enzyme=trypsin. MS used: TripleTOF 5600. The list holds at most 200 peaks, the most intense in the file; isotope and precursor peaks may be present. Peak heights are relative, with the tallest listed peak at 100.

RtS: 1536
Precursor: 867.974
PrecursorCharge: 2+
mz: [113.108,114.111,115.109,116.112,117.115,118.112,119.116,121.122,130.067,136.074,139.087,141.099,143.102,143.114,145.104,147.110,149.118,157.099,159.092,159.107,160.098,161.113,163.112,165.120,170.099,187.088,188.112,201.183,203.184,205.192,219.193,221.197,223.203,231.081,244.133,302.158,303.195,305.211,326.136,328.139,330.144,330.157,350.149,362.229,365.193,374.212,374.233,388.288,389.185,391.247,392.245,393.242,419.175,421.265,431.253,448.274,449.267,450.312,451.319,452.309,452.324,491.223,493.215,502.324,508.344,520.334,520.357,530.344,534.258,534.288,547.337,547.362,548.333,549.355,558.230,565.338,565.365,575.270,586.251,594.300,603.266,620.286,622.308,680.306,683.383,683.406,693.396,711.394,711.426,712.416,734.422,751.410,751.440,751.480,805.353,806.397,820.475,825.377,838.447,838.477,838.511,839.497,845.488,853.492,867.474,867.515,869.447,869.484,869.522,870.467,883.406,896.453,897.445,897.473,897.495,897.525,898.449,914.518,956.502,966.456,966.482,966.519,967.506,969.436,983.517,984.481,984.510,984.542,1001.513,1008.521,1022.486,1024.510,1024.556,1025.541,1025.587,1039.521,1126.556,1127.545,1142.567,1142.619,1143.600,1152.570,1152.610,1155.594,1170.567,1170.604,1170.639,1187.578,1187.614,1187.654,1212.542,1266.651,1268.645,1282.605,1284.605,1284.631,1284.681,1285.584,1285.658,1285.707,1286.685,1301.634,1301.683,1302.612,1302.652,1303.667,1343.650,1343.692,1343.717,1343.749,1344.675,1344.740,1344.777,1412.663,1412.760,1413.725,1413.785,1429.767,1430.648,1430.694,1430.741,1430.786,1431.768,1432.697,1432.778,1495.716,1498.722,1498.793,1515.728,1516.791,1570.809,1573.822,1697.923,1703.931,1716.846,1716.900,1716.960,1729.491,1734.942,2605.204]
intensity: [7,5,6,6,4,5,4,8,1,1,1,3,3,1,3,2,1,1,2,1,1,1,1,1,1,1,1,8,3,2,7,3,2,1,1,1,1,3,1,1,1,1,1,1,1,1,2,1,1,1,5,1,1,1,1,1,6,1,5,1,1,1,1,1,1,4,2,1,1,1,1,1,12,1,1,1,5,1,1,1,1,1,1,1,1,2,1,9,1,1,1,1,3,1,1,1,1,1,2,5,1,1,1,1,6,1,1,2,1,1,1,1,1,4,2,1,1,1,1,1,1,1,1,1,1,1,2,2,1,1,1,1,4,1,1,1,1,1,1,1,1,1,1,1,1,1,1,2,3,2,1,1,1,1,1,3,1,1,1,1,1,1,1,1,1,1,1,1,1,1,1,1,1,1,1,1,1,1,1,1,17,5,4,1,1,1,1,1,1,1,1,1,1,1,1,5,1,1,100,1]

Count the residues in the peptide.
Residue count: 9.

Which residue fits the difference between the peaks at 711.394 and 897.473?
Measured gap 186.079 versus residue mass 186.079: a match to tryptophan (W).

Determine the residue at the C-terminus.
Lysine (K).

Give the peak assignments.
y1 +K[iTRAQ8plex] at 451.319 | y2 +N at 565.365 | y3 +W at 751.440 | y4 +S at 838.477 | y5 +W at 1024.556 | y6 +Y at 1187.614 | y7 +V at 1286.685 | y8 +G at 1343.692 | b1 +[iTRAQ8plex]-S at 392.245 | b2 +G at 449.267 | b3 +V at 548.333 | b4 +Y at 711.394 | b5 +W at 897.473 | b6 +S at 984.510 | b7 +W at 1170.604 | b8 +N at 1284.631 | y3-NH3 at 734.422 | b2-H2O at 431.253 | b4-H2O at 693.396 | b7-H2O at 1152.570 | a2 at 421.265 | a3 at 520.334 | a4 at 683.406 | a5 at 869.484 | parent at 1734.942 | immonium Y at 136.074 | immonium W at 159.092 | cleaved tag at 305.211 | tag reporter at 113.108 | tag reporter at 114.111 | tag reporter at 115.109 | tag reporter at 116.112 | tag reporter at 117.115 | tag reporter at 118.112 | tag reporter at 119.116 | tag reporter at 121.122 | immonium W isotope at 160.098 | y1 isotope at 452.324

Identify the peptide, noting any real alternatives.
- [iTRAQ8plex]-SGVYWSWNK[iTRAQ8plex] [0.99]